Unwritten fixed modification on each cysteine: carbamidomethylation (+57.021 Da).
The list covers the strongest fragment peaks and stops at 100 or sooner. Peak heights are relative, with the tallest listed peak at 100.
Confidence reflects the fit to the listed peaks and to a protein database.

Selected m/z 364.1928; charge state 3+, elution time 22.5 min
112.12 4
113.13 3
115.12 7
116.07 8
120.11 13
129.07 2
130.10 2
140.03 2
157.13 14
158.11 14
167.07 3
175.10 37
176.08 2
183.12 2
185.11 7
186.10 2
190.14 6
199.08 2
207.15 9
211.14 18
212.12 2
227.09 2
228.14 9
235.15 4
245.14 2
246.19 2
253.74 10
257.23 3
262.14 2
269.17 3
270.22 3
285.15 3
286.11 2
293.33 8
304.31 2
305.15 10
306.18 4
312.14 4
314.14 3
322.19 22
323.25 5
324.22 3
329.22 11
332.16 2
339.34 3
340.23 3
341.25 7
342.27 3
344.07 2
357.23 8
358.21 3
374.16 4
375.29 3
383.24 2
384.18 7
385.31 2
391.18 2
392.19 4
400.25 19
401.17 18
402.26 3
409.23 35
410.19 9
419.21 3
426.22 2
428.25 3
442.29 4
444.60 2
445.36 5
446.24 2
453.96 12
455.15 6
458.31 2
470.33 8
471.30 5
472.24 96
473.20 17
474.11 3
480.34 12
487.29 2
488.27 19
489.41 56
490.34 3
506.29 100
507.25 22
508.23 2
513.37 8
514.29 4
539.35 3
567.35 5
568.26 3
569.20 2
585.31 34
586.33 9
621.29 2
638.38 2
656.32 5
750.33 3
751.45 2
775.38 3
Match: LAREDPSFR
Assignment confidence: 0.99
Other candidates: none close
Mods: none
Formula: C47H75N15O15
Precursor mass error: -0.1 ppm
Intensity explained: 50%
Protein match: Elongation factor G (fusA, A0A147J999)
Location: 430-438
Residues the ladder does not order: none
Ions assigned: 120.11 immonium F | 157.13 a2 or y1-H2O | 175.10 y1 | 185.11 b2 | 253.74 y4++ | 305.15 y2-NH3 | 322.19 y2 | 341.25 b3 | 391.18 y3-H2O | 409.23 y3 | 410.19 y3 isotope | 453.96 y7++ | 470.33 b4 | 480.34 y8-H2O++ | 488.27 y4-H2O | 489.41 y8++ | 506.29 y4 | 507.25 y4 isotope | 585.31 b5 | 586.33 b5 isotope | 621.29 y5 | 750.33 y6 | 751.45 y6 isotope

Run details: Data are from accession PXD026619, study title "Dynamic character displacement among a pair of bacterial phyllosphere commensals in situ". The study covers Rhizobium sp. Leaf68 and Sphingomonas sp. Leaf257. Enzyme: trypsin. Peptides were fragmented with HCD and the spectra were recorded on Orbitrap Fusion. MS2 resolution: low (0.5 m/z tolerance).